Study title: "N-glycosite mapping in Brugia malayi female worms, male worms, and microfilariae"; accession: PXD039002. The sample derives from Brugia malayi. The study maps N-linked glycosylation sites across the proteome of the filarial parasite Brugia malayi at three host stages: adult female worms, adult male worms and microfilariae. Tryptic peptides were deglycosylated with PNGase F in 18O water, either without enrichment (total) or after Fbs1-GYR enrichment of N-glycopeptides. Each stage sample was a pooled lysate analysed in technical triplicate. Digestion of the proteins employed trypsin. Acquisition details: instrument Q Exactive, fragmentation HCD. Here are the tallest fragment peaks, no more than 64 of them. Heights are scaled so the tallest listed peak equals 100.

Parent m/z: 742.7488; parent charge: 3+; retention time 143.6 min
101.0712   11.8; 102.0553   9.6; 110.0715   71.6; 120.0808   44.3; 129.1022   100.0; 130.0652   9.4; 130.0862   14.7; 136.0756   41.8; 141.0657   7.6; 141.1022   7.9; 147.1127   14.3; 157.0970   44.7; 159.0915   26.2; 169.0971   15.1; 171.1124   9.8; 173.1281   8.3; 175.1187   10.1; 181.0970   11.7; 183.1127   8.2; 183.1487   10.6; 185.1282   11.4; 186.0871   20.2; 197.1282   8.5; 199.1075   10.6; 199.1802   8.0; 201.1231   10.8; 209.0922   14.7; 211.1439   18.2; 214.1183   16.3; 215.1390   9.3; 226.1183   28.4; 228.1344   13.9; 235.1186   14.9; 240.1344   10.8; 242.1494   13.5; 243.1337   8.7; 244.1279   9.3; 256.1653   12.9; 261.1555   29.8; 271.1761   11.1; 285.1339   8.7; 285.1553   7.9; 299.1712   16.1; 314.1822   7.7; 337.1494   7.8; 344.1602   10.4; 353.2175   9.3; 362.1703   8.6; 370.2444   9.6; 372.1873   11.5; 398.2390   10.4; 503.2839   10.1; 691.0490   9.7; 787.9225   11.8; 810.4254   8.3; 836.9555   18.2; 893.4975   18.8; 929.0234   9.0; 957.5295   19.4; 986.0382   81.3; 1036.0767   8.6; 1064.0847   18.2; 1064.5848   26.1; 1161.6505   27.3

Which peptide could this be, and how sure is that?
VGVGGALVQFHPTYLALLENK (confident, 99%)

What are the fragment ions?
129.1022	a2+
986.0382	y18++
110.0715	immonium H
157.0970	b2+
120.0808	immonium F
136.0756	immonium Y
261.1555	y2+
1161.6505	y10+
1064.5848	y20++ isotope
186.0871	internal GGA
957.5295	y17++
893.4975	y15++
1064.0847	y20++
836.9555	y14++
214.1183	internal GVG
299.1712	internal GGAL
235.1186	internal HP
130.0862	y1-NH3+
147.1127	y1+
228.1344	internal VQ
242.1494	internal GAL
256.1653	b3+
101.0712	immonium Q
181.0970	internal PT-H2O
372.1873	y3-H2O+
185.1282	internal AL
199.1075	internal PT
344.1602	internal PTY-H2O
503.2839	y4+
171.1124	internal PT-CO
102.0553	immonium E
215.1390	internal LE-CO
244.1279	y2-NH3+
929.0234	y16++
285.1339	internal FH
243.1337	internal LE
362.1703	internal PTY
285.1553	internal VGGA

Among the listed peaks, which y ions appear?
y1, y2, y4, y10, y14, y15, y16, y17, y18 and y20.

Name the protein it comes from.
hexokinase (Bm7152, A0A1I9G0N7), residues 443 to 463 (other genes whose proteins hold it: 1).

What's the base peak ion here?
Identity of m/z 129.1022: a2+ - the first 2 residues (VG), charge 1+, minus CO.